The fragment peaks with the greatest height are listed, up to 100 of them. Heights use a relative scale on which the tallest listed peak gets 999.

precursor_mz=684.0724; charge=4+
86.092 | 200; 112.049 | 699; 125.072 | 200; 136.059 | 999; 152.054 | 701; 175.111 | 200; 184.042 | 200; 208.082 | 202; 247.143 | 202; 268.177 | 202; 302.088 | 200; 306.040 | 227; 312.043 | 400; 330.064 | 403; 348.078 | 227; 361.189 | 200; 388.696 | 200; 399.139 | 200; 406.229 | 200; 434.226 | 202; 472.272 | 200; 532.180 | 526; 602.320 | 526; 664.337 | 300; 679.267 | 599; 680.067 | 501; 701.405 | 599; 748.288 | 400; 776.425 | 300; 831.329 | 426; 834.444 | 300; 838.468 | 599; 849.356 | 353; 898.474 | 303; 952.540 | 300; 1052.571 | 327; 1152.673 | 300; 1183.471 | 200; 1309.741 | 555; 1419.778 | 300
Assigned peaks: 361.19: y3 | 434.23: b4-H3PO4 | 679.27: b5 | 701.41: y6 | 748.29: b6-H2O | 776.43: y14^2+ | 838.47: y7 | 849.36: b7-H2O | 898.47: y16^2+ | 1309.74: y12 | 1419.78: y13-H2O
Sequence: HS[+79.9663]QVFSTAEDNQSAVTIHVLQGER (confidence 90%)
Modifications: phosphorylation on S2 | Theoretical neutral mass: 2732.2555 Da | Share of listed intensity explained: 31% | Measured neutral mass: 2732.260 Da

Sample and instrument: Sample origin: Escherichia coli. Conditions of this sample: extract: phosphopeptide enrichment. The protein sample was treated with trypsin for digestion. Which instrument? TripleTOF 5600.